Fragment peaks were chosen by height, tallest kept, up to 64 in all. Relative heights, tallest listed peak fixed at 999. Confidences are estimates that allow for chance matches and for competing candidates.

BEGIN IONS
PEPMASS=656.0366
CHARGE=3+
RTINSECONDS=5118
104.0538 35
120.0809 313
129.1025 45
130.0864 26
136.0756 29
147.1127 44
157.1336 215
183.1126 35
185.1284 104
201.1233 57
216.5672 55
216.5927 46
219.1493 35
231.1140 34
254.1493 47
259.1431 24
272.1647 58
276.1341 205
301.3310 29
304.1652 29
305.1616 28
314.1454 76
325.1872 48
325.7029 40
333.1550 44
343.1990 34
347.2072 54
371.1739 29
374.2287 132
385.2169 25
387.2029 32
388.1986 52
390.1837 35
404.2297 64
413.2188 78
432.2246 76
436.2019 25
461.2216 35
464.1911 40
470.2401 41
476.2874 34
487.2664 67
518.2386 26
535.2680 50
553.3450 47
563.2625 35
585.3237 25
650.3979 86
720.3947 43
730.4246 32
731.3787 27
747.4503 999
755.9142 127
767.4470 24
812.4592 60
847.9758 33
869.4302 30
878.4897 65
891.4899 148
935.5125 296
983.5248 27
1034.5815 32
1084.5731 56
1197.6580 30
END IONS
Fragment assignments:
m/z 147.11: y1
m/z 767.45: y6
m/z 983.52: y8
m/z 1084.57: y9
m/z 1197.66: y10
m/z 720.39: y12(2+)
m/z 755.91: y13(2+)
m/z 812.46: y14(2+)
m/z 847.98: y15(2+)
m/z 891.49: y16(2+)
m/z 185.13: b2
m/z 343.20: b4
m/z 129.10: y1-H2O
m/z 130.09: y1-NH3
m/z 878.49: y7-H2O
m/z 254.15: b3-H2O
m/z 325.19: b4-H2O
m/z 157.13: a2
m/z 385.22: internal ERV
Putative IDs:
1. ALSAIAELLTSEHERVVK (secure)
Modified residues: none | Elemental formula: C86H148N24O28 | Measured neutral mass: 1965.088 Da
Apparently also in the isolation window: AGFVGMPPPALPR/2 at m/z 655.36, with b3 276.13, b5 432.22, y5 553.35, b6 563.26, y6 650.40, y7 747.45, y9 935.51, y10 1034.58

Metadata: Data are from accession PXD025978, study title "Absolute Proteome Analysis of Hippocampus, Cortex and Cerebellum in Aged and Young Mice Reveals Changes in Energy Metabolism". Species of origin: Mus musculus. The sample: strain: C57BL/10J; extract: SDS lysate, MED FASP LysC and trypsin digest. Protease used: trypsin. Instrument: Q Exactive HF, HCD.